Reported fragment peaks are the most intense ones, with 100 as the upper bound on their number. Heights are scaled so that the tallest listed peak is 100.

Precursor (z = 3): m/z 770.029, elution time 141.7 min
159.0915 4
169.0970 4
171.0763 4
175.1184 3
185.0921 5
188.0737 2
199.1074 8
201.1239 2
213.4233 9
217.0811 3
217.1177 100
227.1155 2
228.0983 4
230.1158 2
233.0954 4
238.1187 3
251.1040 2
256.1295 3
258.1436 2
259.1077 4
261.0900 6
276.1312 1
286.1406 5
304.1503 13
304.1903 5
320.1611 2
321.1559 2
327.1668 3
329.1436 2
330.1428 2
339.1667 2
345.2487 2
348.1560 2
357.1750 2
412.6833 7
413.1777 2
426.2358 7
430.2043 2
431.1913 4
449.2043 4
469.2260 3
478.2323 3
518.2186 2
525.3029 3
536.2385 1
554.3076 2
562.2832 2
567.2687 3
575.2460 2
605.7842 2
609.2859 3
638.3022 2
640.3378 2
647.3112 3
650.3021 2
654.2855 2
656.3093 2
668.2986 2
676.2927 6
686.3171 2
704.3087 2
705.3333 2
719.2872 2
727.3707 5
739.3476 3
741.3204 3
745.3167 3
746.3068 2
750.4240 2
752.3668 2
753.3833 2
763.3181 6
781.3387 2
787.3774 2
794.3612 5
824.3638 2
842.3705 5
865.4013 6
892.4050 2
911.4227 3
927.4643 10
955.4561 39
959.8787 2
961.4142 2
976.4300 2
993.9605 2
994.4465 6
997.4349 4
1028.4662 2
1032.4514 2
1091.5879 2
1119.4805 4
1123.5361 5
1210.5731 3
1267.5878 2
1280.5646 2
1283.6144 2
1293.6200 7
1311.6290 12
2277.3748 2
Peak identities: 217.1177 [y(2)]; 304.1503 [y(3)]; 650.3021 [y(7)]; 997.4349 [y(10)]; 430.2043 [b(4)]; 567.2687 [b(5)]; 654.2855 [b(6)]; 741.3204 [b(7)]; 842.3705 [b(8)]; 955.4561 [b(9)]; 478.2323 [b(9) 2+]; 1123.5361 [b(11)]; 562.2832 [b(11) 2+]; 1210.5731 [b(12)]; 605.7842 [b(12) 2+]; 1311.6290 [b(13)]; 656.3093 [b(13) 2+]; 199.1074 [y(2)-H2O]; 286.1406 [y(3)-H2O]; 227.1155 [b(2)-NH3]; 413.1777 [b(4)-NH3]; 824.3638 [b(8)-H2O]; 412.6833 [b(8)-H2O 2+]; 469.2260 [b(9)-H2O 2+]; 1293.6200 [b(13)-H2O]; 647.3112 [b(13)-H2O 2+]; 739.3476 [b(15)-H2O 2+]; 993.9605 [b(20)-H2O 2+]; 994.4465 [b(20)-NH3 2+]; 927.4643 [a(9)]; 169.0970 [internal-PA]; 185.0921 [internal-PS]; 238.1187 [internal-PAS-H2O]; 251.1040 [internal-SY]; 256.1295 [internal-PAS]; 330.1428 [internal-PSY-H2O]; 348.1560 [internal-PSY]; 357.1750 [internal-PAST]; 449.2043 [internal-TPSY]
Assignment: SRGEHSSTLPASTPSYTSGTSPT [near certain, 99%]
Elemental formula: C95H150N28O39
Bond coverage: 12 of 22
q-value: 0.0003
Residues the ladder does not order: S1-E4, P10-A11, P14-Y16, T17-T20, P22-T23

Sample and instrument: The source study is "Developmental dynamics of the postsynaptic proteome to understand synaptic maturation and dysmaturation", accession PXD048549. Species in the dataset: Callithrix jacchus and Mus musculus. Recorded for this sample: health: normal; time: adult; extract: postsynaptic density fraction. The protease here was trypsin. Measured on Q Exactive HF-X (HCD).